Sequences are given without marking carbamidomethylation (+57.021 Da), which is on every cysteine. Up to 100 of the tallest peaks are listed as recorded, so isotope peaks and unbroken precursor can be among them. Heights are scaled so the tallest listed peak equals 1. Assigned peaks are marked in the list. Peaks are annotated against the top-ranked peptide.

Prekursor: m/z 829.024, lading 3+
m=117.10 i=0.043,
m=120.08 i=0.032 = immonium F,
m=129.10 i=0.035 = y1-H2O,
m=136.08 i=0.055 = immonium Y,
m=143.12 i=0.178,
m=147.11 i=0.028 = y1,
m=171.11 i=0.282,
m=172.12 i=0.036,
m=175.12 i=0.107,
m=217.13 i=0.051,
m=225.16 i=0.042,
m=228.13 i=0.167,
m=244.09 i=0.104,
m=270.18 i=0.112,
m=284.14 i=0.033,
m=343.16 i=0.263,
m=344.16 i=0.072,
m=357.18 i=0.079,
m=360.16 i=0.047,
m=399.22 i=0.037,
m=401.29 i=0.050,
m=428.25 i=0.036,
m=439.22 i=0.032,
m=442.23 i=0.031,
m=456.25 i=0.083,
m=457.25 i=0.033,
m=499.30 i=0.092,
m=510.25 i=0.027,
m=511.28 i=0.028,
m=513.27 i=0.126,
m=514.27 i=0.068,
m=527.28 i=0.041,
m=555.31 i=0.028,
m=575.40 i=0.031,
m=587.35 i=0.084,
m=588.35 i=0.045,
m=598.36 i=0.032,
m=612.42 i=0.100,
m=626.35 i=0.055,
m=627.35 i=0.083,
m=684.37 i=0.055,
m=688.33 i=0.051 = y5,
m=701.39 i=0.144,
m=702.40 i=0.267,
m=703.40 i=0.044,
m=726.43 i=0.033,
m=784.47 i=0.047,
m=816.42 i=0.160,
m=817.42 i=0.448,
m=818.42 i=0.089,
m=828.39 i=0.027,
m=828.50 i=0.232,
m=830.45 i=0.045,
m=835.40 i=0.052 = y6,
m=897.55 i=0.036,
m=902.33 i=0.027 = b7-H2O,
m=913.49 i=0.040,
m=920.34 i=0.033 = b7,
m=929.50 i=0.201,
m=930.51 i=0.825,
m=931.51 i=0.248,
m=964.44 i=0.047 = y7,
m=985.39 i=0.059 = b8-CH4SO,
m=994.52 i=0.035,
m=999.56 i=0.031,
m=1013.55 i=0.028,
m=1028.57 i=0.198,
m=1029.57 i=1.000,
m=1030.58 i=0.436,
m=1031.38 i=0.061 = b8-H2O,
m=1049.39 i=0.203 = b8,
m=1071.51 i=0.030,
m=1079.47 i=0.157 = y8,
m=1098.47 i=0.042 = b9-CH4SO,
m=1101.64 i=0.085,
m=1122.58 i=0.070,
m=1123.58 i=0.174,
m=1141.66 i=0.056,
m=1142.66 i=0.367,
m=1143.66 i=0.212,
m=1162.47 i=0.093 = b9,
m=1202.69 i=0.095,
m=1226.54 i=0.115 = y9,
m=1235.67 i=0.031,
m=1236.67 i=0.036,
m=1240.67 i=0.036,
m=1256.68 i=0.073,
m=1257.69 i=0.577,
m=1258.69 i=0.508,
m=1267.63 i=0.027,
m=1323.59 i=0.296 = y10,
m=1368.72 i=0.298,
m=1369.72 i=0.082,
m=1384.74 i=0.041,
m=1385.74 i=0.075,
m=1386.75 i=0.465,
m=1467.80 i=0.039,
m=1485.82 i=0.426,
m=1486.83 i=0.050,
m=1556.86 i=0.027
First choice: EYLHM[Oxidation]DDEIPFDEFSQYYK
Posterior probability: 0.90
Runners-up: none
Mods: oxidation on M5; Elemental formula: C114H153N23O38S; Share of listed intensity explained: 11%; Bonds covered: 9 of 18; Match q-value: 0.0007; Neutral mass: 2484.050 Da
Probable second peptide in the scan: AVVQDIVLDNGELLR (2+), giving 171.11 [b2]; 175.12 [y1]; 270.18 [b3]; 401.29 [y3]; 513.27 [b5]; 587.35 [y5]; 626.35 [b6]; 701.39 [y6]; 816.42 [y7]; 929.50 [y8]; 1028.57 [y9]; 1141.66 [y10]; 1256.68 [y11]; 1384.74 [y12]

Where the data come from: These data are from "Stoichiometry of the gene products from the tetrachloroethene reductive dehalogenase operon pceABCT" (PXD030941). The peptides result from digestion with trypsin. Measurements were performed with Orbitrap Exploris 480 as the instrument.